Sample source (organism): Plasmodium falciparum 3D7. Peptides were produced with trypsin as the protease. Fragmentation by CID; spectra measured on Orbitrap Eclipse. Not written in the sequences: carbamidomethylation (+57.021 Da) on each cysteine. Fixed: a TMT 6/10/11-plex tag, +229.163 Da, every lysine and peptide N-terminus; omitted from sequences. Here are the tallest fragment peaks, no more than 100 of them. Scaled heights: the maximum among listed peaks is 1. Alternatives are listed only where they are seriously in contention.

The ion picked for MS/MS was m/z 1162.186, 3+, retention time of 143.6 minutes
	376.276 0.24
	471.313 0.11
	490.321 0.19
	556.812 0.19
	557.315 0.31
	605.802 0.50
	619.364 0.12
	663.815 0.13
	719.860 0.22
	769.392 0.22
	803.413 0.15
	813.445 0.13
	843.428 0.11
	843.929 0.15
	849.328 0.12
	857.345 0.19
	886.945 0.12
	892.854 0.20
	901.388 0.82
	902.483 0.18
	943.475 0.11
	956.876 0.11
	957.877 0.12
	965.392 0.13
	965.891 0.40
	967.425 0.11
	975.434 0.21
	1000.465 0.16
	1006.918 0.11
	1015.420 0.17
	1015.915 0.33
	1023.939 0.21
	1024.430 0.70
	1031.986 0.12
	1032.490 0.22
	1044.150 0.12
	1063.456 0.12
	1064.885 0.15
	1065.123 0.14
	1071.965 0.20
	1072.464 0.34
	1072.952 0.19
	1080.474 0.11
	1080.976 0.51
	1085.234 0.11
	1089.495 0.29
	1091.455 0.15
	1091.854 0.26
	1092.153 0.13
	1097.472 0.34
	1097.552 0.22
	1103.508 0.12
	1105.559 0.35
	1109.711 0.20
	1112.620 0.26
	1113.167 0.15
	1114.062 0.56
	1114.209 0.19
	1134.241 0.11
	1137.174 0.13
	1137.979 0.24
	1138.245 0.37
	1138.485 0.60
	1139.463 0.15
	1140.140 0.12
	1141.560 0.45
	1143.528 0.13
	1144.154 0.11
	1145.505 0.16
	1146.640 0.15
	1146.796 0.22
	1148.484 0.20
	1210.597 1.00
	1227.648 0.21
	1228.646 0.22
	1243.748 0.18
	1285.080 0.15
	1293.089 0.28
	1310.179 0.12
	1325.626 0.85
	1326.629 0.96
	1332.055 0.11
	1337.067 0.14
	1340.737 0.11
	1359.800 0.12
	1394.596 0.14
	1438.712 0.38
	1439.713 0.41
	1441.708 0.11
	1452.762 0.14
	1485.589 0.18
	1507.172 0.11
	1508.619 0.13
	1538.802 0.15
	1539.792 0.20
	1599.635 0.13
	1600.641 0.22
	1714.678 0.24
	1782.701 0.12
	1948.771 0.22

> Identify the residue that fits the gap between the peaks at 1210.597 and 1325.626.
A residue mass of 115.027, that of aspartate (D), matches the observed gap of 115.029.

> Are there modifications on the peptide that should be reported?
Yes, as follows: oxidation on M7, phosphorylation on S8 and phosphorylation on S21.

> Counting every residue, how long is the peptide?
25 residues.

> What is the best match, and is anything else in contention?
IQNNNNM[+15.9949]S[+79.9663]DENNSFVLDPLVS[+79.9663]DENK (prob. 0.99)

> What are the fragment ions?
376.276 (y1), 490.321 (y2), 619.364 (y3), 901.388 (y5), 1000.465 (y6), 1210.597 (y8), 605.802 (y8^2), 1325.626 (y9), 1438.712 (y10), 719.860 (y10^2), 769.392 (y11^2), 943.475 (y14^2), 471.313 (b2), 813.445 (b5), 1485.589 (b10), 1599.635 (b11), 803.413 (y5-H3PO4), 902.483 (y6-H3PO4), 1112.620 (y8-H3PO4), 556.812 (y8-H3PO4^2), 1227.648 (y9-H3PO4), 1340.737 (y10-H3PO4), 1782.701 (b13-H2O), 1228.646 (y9-H3PO4+i), 1326.629 (y9+i), 1439.713 (y10+i), 1600.641 (b11+i)